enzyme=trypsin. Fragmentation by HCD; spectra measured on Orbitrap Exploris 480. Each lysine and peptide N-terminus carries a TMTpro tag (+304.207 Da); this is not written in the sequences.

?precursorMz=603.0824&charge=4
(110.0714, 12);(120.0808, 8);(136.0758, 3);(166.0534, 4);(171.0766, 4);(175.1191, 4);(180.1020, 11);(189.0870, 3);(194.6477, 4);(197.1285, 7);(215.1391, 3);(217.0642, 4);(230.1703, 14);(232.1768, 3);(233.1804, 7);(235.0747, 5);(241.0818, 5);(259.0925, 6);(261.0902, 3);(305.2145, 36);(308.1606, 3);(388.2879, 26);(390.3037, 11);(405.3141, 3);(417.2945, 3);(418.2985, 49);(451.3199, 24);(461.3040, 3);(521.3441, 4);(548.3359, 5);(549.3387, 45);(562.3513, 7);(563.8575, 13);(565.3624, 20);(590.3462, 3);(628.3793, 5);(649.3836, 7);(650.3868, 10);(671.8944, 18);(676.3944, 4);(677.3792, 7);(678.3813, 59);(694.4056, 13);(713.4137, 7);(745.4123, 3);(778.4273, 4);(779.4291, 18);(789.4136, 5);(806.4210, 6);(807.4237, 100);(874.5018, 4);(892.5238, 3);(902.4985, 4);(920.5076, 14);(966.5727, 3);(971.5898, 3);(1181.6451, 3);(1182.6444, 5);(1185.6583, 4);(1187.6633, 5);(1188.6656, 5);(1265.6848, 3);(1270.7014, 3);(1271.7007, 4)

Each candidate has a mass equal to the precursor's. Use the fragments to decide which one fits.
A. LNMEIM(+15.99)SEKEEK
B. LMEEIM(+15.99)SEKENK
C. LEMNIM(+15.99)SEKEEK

Option B, LMEEIM(+15.99)SEKENK. b and y ions matched in the spectrum: 2 for A, 12 for B and 3 for C.

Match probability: 99%
Annotated peaks:
217.0642	internal M(+15.99)S-H2O
235.0747	internal M(+15.99)S
241.0818	internal EE-H2O
259.0925	internal EE
261.0902	internal ME
305.2145	intact tag
390.3037	a(1)
418.2985	b(1)
451.3199	y(1)
521.3441	a(2)
548.3359	y(2)-NH3
549.3387	b(2)
562.3513	internal EK
563.8575	y(4)++
565.3624	y(2)
628.3793	y(5)++
649.3836	internal SEK
650.3868	a(3)
671.8944	y(6)++
676.3944	y(3)-H2O
677.3792	y(3)-NH3
678.3813	b(3)
694.4056	y(3)
713.4137	y(7)-CH4SO++
745.4123	y(7)++
778.4273	internal SEKE
779.4291	a(4)
789.4136	b(4)-H2O
807.4237	b(4)
902.4985	b(5)-H2O
920.5076	b(5)